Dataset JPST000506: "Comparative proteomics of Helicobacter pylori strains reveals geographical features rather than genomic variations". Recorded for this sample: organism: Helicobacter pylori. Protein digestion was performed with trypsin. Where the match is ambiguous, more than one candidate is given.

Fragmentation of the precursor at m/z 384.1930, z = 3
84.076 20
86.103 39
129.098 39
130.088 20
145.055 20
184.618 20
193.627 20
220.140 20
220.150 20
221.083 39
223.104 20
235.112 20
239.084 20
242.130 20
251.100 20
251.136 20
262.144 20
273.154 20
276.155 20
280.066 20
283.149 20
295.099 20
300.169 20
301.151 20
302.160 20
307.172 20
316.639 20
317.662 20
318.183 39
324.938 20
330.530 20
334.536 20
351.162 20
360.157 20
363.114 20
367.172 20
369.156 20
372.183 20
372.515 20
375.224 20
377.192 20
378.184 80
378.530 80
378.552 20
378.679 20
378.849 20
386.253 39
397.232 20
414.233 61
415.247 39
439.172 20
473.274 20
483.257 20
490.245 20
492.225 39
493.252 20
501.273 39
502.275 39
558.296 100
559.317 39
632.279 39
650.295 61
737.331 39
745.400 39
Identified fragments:
- 276.155: y2 +EK
- 377.192: y3 +T
- 492.225: y4 +D
- 650.295: y6 +GT
- 737.331: y7 +S
- 369.156: y7++
- 301.151: b2 +[Carbamidomethyl]-RS
- 414.233: b3 +I
- 501.273: b4 +S
- 251.136: b4++
- 558.296: b5 +G
- 129.098: y1-H2O
- 130.088: y1-NH3
- 632.279: y6-H2O
- 316.639: y6-H2O++
- 360.157: y7-H2O++
- 283.149: b2-H2O
- 397.232: b3-NH3
- 483.257: b4-H2O
- 242.130: b4-H2O++
- 378.679: b7-H2O++
- 273.154: a2
- 386.253: a3
- 473.274: a4
- 378.184: precursor-H2O+++
- 378.530: precursor-NH3+++
Putative peptide: [Carbamidomethyl]-RSISGTDTEK, 75%
Neutral mass: 1149.557 Da